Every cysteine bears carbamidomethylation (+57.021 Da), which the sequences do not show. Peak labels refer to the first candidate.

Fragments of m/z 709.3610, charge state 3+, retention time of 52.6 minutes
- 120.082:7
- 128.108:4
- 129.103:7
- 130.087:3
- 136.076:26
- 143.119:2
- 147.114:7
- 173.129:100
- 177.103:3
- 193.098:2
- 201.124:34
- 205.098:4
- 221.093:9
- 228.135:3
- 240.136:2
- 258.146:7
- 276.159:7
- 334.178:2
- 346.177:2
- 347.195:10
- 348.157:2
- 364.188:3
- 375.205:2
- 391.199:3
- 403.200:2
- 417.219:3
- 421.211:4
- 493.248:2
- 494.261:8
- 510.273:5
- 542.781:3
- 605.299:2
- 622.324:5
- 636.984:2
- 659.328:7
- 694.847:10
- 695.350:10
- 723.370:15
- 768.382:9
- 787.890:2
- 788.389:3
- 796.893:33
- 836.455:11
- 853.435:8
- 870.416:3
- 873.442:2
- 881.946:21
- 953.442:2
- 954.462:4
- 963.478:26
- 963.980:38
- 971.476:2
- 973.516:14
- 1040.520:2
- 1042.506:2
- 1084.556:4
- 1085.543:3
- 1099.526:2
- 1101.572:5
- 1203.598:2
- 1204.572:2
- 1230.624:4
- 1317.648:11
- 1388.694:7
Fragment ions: 120.082 [F immonium] | 129.103 [y1-H2O] | 130.087 [y1-NH3] | 136.076 [Y immonium] | 147.114 [y1] | 173.129 [a2] | 177.103 [int(GF-CO)] | 193.098 [int(YG-CO)] | 201.124 [b2] | 205.098 [int(GF)] | 221.093 [int(YG)] | 228.135 [int(GLG)] | 258.146 [y2-H2O] | 276.159 [y2] | 334.178 [int(YGL)] | 346.177 [b3-H2O] | 347.195 [y3] | 348.157 [int(FAE)] | 364.188 [b3] | 375.205 [int(GLGF)] | 391.199 [int(YGLG)] | 403.200 [b4-H2O] | 421.211 [b4] | 494.261 [y4] | 542.781 [y9-NH3²⁺] | 605.299 [y5-NH3] | 622.324 [y5] | 659.328 [y11²⁺] | 694.847 [y12²⁺] | 695.350 [y12²⁺+i] | 723.370 [y6] | 768.382 [y13²⁺] | 787.890 [y14-H2O²⁺] | 788.389 [y14-H2O²⁺+i] | 796.893 [y14²⁺] | 836.455 [y7] | 853.435 [y15²⁺] | 881.946 [y16²⁺] | 963.478 [y17²⁺] | 963.980 [y17²⁺+i] | 973.516 [y8] | 1084.556 [y9-NH3] | 1101.572 [y9] | 1230.624 [y10] | 1317.648 [y11] | 1388.694 [y12]
Call: TVYGLGFASEQHLTQFAEK (confidence 0.99)
Elemental formula: C97H144N24O30
Calculated mass: 2125.0480 Da
Mass error: +6.2 ppm
Share of listed intensity explained: 92%
Source protein: Homer protein homolog 3 (HOMER3, Q9NSC5)
Species: Homo sapiens
Measured neutral mass: 2125.061 Da

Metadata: The sample derives from Homo sapiens. Fragmentation by HCD.